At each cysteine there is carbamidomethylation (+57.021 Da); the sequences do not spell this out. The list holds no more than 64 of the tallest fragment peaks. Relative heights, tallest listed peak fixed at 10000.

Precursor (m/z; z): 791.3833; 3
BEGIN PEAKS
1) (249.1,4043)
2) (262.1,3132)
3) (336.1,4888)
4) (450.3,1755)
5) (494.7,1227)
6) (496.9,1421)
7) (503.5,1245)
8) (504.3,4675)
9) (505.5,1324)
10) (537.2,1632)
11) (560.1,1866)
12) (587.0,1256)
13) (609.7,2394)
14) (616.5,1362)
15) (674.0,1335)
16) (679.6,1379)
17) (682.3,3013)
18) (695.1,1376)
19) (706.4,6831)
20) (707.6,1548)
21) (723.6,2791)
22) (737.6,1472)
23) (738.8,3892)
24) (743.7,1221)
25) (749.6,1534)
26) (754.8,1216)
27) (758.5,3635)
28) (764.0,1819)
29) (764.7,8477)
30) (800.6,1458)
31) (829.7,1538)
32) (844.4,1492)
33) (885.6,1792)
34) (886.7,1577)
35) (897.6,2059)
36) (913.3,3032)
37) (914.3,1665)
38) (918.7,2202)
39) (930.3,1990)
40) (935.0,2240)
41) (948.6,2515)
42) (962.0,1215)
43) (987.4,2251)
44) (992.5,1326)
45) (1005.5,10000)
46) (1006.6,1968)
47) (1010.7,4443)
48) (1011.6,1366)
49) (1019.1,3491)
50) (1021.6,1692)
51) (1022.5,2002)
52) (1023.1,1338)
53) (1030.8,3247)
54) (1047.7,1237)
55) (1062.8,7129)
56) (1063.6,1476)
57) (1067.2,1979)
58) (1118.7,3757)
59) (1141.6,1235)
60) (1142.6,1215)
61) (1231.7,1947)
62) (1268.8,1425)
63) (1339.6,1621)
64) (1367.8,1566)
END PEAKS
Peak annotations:
mz,ion
262.1,y2
504.3,y4
706.4,y6
948.6,y8
1005.5,y9
503.5,y9++
1118.7,y10
560.1,y10++
1231.7,y11
616.5,y11++
682.3,y12++
738.8,y13++
918.7,y16++
962.0,y17++
1019.1,y18++
1062.8,y19++
249.1,b2
336.1,b3
450.3,b4
537.2,b5
1141.6,b10
1367.8,b12
935.0,b17++
992.5,b9-H2O
505.5,y4 M+1
1006.6,y9 M+1
Top hit: (pyro)-QHSNSNM(ox)VIMLIGNKSDLESR (firm)
Formula: C97H162N30O35S2 | Calculated mass: 2371.1260 Da | Mass error: +0.9 ppm | Intensity explained: 51% | Bonds covered: 13 of 20 | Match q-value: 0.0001 | Protein match: RAB2A, member RAS oncogene family (RAB2A, A0A0B8RSC2) | Protein positions: 106-126 | Order not shown by the fragments: Q1-H2, N6-V8, N14-K15, S16-D17, L18-E19, S20-R21

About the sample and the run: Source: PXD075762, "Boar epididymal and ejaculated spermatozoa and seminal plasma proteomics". Organism of origin: Sus scrofa domesticus. The study characterises the proteomes of boar epididymal spermatozoa, ejaculated spermatozoa and seminal plasma to identify seminal plasma proteins bound to ejaculated sperm. Pooled samples from several boars were separated by SDS-PAGE into 20 gel bands each, and each band was analysed by nanoLC-MS/MS, in technical triplicate for the sperm samples. Recorded for this sample: strain: Pietrain; material: epididymal spermatozoa; health: mature fertile; fraction: gel band 14; extract: SDS extraction, SDS-PAGE in-gel tryptic digest. The peptides come from proteins digested with trypsin. Data were collected with CID fragmentation on LTQ Orbitrap Velos. Expect fragment mass errors of up to 0.5 m/z.